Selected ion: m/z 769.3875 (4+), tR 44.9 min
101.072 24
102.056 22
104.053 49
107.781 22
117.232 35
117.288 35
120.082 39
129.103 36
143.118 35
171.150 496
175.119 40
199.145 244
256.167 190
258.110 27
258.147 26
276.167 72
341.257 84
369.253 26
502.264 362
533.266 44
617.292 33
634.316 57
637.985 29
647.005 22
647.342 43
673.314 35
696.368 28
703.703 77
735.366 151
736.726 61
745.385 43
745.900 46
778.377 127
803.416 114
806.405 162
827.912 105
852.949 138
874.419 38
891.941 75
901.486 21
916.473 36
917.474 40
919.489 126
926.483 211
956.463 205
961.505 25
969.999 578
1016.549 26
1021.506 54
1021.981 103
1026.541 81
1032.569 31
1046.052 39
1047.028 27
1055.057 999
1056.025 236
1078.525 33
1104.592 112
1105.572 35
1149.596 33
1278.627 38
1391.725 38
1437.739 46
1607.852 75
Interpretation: unidentified

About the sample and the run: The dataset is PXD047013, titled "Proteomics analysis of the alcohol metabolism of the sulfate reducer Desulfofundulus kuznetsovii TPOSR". Origin (species): Desulfofundulus sp. TPOSR. Recorded for this sample: strain: TPOSR (DSM 110707); genome: GCF_011393055.1; material: cells; treatment: lactate (20 mM) as electron donor; time: mid-exponential phase. Proteins were subjected to digestion with trypsin. How were the spectra acquired? On Orbitrap Exploris 480, using HCD.